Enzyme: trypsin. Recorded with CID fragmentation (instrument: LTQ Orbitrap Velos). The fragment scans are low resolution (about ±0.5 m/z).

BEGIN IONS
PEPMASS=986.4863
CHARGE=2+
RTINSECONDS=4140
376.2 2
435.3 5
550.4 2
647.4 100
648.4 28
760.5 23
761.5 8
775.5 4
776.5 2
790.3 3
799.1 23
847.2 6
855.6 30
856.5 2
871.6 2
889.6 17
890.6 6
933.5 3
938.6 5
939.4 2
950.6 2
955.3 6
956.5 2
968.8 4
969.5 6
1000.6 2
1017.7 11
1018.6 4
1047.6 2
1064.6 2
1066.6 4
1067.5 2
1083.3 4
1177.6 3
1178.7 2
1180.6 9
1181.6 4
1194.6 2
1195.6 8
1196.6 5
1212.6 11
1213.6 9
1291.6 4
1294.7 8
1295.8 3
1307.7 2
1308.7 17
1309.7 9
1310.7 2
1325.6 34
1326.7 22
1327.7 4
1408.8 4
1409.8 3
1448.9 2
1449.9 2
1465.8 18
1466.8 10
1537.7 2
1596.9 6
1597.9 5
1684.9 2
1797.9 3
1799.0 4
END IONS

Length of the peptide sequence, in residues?
Number of residues: 16.

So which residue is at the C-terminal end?
Arginine, symbol R.

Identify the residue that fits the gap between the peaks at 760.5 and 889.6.
Here the gap is 129.1, a match for glutamate (E) with its residue mass of 129.0.

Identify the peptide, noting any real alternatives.
- YVIMGNNYQELPDFIR	high, 99%

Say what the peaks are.
376.2 (b(3)), 435.3 (y(3)), 550.4 (y(4)), 647.4 (y(5)), 648.4 (y(5) M+1), 760.5 (y(6)), 761.5 (y(6) M+1), 775.5 (b(7)-NH3), 776.5 (b(7)-NH3 M+1), 799.1 (y(13) 2+), 855.6 (y(14) 2+), 889.6 (y(7)), 890.6 (y(7) M+1), 938.6 (b(8)-NH3), 939.4 (b(8)-NH3 M+1), 1000.6 (y(8)-NH3), 1017.7 (y(8)), 1018.6 (y(8) M+1), 1066.6 (b(9)-NH3), 1067.5 (b(9)-NH3 M+1), 1180.6 (y(9)), 1181.6 (y(9) M+1), 1194.6 (b(10)-H2O), 1195.6 (b(10)-NH3), 1196.6 (b(10)-NH3 M+1), 1212.6 (b(10)), 1213.6 (b(10) M+1), 1294.7 (y(10)), 1295.8 (y(10) M+1), 1307.7 (b(11)-H2O), 1308.7 (b(11)-NH3), 1309.7 (b(11)-NH3 M+1), 1325.6 (b(11)), 1326.7 (b(11) M+1), 1408.8 (y(11)), 1409.8 (y(11) M+1), 1465.8 (y(12)), 1466.8 (y(12) M+1), 1537.7 (b(13)), 1596.9 (y(13)), 1597.9 (y(13) M+1), 1684.9 (b(14)), 1797.9 (b(15)), 1799.0 (b(15) M+1)